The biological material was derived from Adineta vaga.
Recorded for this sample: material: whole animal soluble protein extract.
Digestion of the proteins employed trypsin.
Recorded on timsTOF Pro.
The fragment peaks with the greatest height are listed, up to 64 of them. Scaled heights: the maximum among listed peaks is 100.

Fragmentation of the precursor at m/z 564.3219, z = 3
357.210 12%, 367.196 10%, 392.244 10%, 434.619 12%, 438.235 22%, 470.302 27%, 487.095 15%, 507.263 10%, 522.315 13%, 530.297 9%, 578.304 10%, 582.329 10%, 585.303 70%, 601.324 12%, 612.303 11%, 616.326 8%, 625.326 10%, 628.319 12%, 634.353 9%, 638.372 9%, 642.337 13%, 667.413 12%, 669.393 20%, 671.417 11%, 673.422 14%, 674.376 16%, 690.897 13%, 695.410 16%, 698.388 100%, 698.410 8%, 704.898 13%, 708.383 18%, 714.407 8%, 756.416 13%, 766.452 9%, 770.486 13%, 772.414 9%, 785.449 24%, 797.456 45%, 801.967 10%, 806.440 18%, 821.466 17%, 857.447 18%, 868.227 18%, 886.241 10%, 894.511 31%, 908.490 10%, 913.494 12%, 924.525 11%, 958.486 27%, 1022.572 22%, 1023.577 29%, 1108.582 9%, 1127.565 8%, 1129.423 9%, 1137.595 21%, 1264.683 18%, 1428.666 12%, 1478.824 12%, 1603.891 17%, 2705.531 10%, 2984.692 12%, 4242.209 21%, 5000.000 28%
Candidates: {"AQLLKDPQVIFAGYK": "confident"}
Elemental formula: C80H127N19O21
Calculated mass: 1689.9454 Da
Precursor error: -0.9 ppm
Bond coverage: 8 of 14
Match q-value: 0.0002
Order not shown by the fragments: A1-K5, G13-K15
Fragment ions:
y3 367.20
y4 438.24
y5 585.30
b6 669.39
y6 698.39
b7 766.45
y7 797.46
b8 894.51
y8-NH3 908.49
y9 1022.57
y10 1137.60